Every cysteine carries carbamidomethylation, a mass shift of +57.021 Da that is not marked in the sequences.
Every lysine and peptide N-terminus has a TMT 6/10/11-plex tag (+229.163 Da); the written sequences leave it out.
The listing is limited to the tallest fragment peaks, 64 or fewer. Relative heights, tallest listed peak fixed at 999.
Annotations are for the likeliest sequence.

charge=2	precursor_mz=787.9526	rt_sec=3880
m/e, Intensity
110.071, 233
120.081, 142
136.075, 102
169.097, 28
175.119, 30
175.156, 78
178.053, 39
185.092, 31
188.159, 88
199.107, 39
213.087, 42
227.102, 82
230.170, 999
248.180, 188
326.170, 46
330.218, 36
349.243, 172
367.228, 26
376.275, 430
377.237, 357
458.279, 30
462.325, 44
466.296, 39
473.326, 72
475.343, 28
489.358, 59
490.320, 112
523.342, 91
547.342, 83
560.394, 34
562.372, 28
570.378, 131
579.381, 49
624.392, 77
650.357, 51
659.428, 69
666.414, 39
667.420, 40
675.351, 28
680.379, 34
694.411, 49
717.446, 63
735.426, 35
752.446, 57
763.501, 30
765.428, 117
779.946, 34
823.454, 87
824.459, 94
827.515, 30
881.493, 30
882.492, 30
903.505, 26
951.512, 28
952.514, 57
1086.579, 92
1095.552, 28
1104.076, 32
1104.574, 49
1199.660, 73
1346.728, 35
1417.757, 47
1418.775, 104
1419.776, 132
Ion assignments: 376.275 [y1 +K] | 523.342 [y2 +F] | 624.392 [y3 +T] | 752.446 [y4 +Q] | 881.493 [y5 +E] | 377.237 [b1 +F] | 490.320 [b2 +L] | 547.342 [b3 +G] | 694.411 [b4 +F] | 823.454 [b5 +E] | 951.512 [b6 +Q] | 735.426 [y4-NH3] | 349.243 [a1] | 462.325 [a2] | 666.414 [a4] | 120.081 [immonium F] | 230.170 [tag ion] | 882.492 [y5 isotope]
Hits:
1. FLGFEQTFK: 0.99
Elemental formula: C71[13C]8H117N13[15N]2O18
Intensity explained: 50%
Backbone bonds with an ion: 8 of 8
Observed mass: 1573.891 Da
Order not fixed by the main ion series: none

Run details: Proteolysis: trypsin.